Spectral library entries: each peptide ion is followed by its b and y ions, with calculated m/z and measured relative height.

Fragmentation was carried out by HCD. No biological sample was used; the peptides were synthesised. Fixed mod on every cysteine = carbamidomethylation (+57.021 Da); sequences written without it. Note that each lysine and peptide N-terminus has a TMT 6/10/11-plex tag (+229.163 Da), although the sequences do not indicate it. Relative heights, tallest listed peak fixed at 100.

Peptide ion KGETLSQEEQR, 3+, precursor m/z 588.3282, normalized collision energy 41
175.119 100 y1
294.218 8 b1(2+)
303.178 93 y2
387.250 44 b3(2+)
432.220 21 y3
437.774 51 b4(2+)
494.316 42 b5(2+)
537.832 51 b6(2+)
561.263 10 y4
601.861 50 b7(2+)
666.382 53 b8(2+)
689.321 7 y5
730.904 23 b9(2+)
776.353 36 y6
874.540 8 b4
889.437 14 y7
990.485 16 y8
1176.549 25 y10

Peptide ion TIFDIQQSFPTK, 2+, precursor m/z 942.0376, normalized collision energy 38
331.218 43 b1
376.276 31 y1
444.302 34 b2
477.323 6 y2
574.376 99 y3
591.370 15 b3
706.397 100 b4
721.445 24 y4
808.477 20 y5
819.481 24 b5
936.535 10 y6
947.540 20 b6
1064.594 9 y7
1075.599 12 b7
1162.631 10 b8
1177.678 9 y8
1292.705 6 y9
1309.699 5 b9
1439.773 4 y10
1552.857 1 y11

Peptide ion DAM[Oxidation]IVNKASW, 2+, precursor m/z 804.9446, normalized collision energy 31
345.197 100 b1
416.234 58 b2
563.270 37 b3
623.865 66 b7(2+)
659.384 93 b8(2+)
676.354 25 b4
702.900 98 b9(2+)
720.424 39 y4
775.422 49 b5
834.467 93 y5
889.465 28 b6
933.536 97 y6
1046.620 61 y7
1264.692 33 y9